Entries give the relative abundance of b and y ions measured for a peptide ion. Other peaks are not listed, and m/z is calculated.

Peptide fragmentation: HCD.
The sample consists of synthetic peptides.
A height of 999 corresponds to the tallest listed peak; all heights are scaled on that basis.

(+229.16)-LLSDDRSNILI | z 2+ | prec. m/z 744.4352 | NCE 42
132.102;50 <y1>
245.186;130 <y2>
343.254;999 <b1>
456.338;470 <b2>
465.266;150 <b6++>
508.782;70 <b7++>
543.370;240 <b3>
565.804;350 <b8++>
622.346;130 <b9++>
658.397;659 <b4>
678.888;70 <b10++>
715.446;430 <y6>
773.424;420 <b5>
830.473;629 <y7>
945.500;60 <y8>
1032.532;220 <y9>
1145.616;230 <y10>

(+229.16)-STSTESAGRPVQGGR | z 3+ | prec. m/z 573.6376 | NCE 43
175.119;670 <y1>
232.140;53 <y2>
289.162;171 <y3>
307.174;105 <y6++>
317.202;131 <b1>
417.220;158 <y4>
418.250;184 <b2>
492.770;197 <y10++>
505.282;210 <b3>
516.289;105 <y5>
553.786;158 <b9++>
606.330;342 <b4>
613.342;999 <y6>
651.846;158 <b11++>
701.855;92 <y14++>
735.372;381 <b5>
772.897;145 <b14++>
822.404;171 <b6>
893.441;66 <b7>
950.463;105 <b8>

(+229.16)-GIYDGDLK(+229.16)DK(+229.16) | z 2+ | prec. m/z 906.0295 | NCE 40
287.192;529 <b1>
376.276;999 <y1>
400.276;330 <b2>
491.303;180 <y2>
563.339;140 <b3>
567.350;170 <y6++>
624.864;40 <y7++>
678.366;709 <b4>
718.395;120 <b9++>
735.387;50 <b5>
848.561;110 <y3>
850.414;569 <b6>
961.645;290 <y4>
963.498;60 <b7>
1076.672;30 <y5>
1133.693;330 <y6>
1248.720;80 <y7>
1320.756;50 <b8>
1411.783;90 <y8>
1435.783;130 <b9>

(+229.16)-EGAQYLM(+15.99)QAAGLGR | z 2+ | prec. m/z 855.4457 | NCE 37
175.119;411 <y1>
232.140;118 <y2>
359.213;588 <b1>
402.246;176 <y4>
416.234;353 <b2>
473.283;235 <y5>
487.271;529 <b3>
544.320;235 <y6>
615.330;999 <b4>
672.379;235 <y7>
778.393;940 <b5>
891.477;646 <b6>
1038.513;59 <b7>

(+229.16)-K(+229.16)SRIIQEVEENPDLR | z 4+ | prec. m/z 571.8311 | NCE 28
250.645;143 <y4++>
288.203;999 <y2>
438.615;285 <b7+++>
471.638;285 <b8+++>
500.283;214 <y4>
514.652;428 <b9+++>
557.666;428 <b10+++>
595.681;357 <b11+++>
614.326;143 <y5>
657.419;214 <b7++>
666.374;357 <b13+++>
706.953;143 <b8++>
743.368;71 <y6>
771.474;143 <b9++>
835.996;143 <b10++>
872.411;71 <y7>
893.017;143 <b11++>